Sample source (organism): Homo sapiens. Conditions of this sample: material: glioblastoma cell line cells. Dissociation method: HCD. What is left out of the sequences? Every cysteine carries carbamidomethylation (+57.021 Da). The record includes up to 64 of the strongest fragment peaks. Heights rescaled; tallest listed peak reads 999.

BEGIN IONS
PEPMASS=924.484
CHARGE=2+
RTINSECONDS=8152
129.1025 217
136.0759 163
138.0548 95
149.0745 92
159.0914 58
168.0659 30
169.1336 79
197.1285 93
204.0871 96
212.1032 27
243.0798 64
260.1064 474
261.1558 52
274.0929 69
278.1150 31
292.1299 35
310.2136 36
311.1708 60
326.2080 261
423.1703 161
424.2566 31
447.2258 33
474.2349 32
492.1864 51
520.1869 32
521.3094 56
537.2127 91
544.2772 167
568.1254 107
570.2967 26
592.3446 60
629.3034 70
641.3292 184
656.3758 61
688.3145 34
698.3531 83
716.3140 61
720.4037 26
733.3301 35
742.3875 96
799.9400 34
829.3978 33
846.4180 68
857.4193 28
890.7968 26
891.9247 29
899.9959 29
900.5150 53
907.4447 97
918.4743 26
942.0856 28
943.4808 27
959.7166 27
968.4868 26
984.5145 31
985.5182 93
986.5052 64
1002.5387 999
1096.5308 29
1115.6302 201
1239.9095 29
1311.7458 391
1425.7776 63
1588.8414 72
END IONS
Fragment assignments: 261.1558 y_2 +NK | 521.3094 y_4 +FL | 592.3446 y_5 +A | 720.4037 y_6 +Q | 1002.5387 y_9 +PGQ | 1115.6302 y_10 +L | 1311.7458 y_12 +PV | 656.3758 y_12^2+ | 1425.7776 y_13 +N | 1588.8414 y_14 +Y | 260.1064 b_2 +MQ | 423.1703 b_3 +Y | 537.2127 b_4 +N | 733.3301 b_6 +PV | 846.4180 b_7 +L | 943.4808 b_8 +P | 129.1025 y_1-H2O | 985.5182 y_9-NH3 | 243.0798 b_2-NH3 | 520.1869 b_4-NH3 | 716.3140 b_6-NH3 | 829.3978 b_7-NH3 | 169.1336 int PV-CO | 197.1285 int PV | 212.1032 int NP | 278.1150 int YN | 292.1299 int QY | 310.2136 int PVL | 311.1708 int NPV | 424.2566 int NPVL | 474.2349 int YNPV | 629.3034 int PGQQAF | 136.0759 imm. Y
Possible sequences:
#1 MQYNPVLPGQQAFLNK | near certain, 99%
Modifications: none
Chemical formula: C84H130N22O23S
Bonds covered: 10 of 15
Taxon: Homo sapiens
Measured neutral mass: 1846.953 Da